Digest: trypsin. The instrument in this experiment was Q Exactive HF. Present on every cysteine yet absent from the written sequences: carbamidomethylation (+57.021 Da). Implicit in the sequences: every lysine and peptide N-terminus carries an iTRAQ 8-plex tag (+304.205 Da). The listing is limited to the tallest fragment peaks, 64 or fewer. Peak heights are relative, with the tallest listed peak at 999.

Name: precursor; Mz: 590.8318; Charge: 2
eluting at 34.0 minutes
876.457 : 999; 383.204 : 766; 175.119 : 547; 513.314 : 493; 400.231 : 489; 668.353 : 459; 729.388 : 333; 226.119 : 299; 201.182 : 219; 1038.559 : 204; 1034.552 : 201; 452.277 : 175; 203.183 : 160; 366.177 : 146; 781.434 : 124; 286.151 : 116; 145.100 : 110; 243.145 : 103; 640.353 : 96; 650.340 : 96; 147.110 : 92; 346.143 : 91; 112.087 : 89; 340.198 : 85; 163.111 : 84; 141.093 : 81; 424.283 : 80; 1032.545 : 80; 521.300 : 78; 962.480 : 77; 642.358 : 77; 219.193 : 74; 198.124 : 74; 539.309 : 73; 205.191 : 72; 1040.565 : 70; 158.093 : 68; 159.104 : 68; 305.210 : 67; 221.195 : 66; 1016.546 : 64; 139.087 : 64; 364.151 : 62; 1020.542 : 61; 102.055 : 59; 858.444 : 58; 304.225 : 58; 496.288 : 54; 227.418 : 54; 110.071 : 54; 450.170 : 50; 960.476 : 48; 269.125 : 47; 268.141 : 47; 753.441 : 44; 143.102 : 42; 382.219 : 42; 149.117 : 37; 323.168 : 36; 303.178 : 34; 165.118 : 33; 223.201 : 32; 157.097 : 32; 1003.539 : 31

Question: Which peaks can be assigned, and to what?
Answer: [(102.055, "E immonium"), (112.087, "R-NH3 immonium"), (158.093, "y1-NH3"), (175.119, "y1"), (198.124, "PQ-CO internal"), (226.119, "PQ internal"), (286.151, "y2-NH3"), (303.178, "y2"), (305.210, "cleaved tag"), (382.219, "y3-H2O"), (383.204, "y3-NH3"), (400.231, "y3"), (424.283, "a1"), (452.277, "b1"), (496.288, "y4-NH3"), (513.314, "y4"), (521.300, "b2-H2O"), (539.309, "b2"), (640.353, "a3"), (642.358, "y5"), (650.340, "b3-H2O"), (668.353, "b3"), (729.388, "y6"), (753.441, "a4"), (781.434, "b4")]

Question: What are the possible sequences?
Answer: FSEIPQR
Probability correct: 99%
Runners-up: none close

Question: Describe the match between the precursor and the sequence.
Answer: Error -5.4 ppm vs. calculated m/z 590.8350.

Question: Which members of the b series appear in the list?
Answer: b1, b2, b3 and b4.